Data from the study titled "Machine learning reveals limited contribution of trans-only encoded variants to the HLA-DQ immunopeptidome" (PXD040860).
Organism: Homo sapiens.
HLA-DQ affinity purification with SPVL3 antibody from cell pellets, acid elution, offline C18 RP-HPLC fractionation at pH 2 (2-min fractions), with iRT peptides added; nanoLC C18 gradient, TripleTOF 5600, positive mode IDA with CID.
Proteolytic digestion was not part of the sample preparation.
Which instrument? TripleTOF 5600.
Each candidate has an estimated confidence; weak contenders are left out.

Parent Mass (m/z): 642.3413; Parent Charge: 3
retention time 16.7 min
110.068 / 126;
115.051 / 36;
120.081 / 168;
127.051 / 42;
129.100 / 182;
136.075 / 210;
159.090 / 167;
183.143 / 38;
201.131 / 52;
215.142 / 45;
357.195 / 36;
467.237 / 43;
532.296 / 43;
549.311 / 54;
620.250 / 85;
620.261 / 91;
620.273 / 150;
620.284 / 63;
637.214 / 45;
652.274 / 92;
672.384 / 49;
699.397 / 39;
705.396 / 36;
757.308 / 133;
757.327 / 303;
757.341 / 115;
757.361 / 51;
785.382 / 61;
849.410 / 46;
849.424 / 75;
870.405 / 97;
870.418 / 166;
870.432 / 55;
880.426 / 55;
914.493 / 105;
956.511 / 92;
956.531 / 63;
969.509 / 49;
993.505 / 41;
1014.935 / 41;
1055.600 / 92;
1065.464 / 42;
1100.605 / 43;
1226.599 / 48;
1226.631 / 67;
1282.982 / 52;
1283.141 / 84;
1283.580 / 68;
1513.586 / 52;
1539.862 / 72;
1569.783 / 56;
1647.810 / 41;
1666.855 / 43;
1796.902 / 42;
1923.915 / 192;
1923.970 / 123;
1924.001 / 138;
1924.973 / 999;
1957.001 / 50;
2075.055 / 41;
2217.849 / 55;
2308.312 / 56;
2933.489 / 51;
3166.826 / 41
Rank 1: KVQTLEAWVIHGGREDS - 99%
PTMs: none
Calculated mass: 1923.9803 Da
From protein: ADP-ribosyl cyclase/cyclic ADP-ribose hydrolase 1 (CD38, P28907)
Taxon: Homo sapiens
Residues the ladder does not order: T4-E6, A7-W8, G12-S17
Annotated peaks: 620.261 (y_6), 757.327 (y_7), 870.405 (y_8), 969.509 (y_9), 1226.599 (y_11), 1569.783 (y_14), 785.382 (y_14^2), 849.410 (y_15^2), 1796.902 (y_16), 699.397 (b_6), 956.511 (b_8), 1055.600 (b_9), 1924.973 (precursor), 159.090 (Imm-W)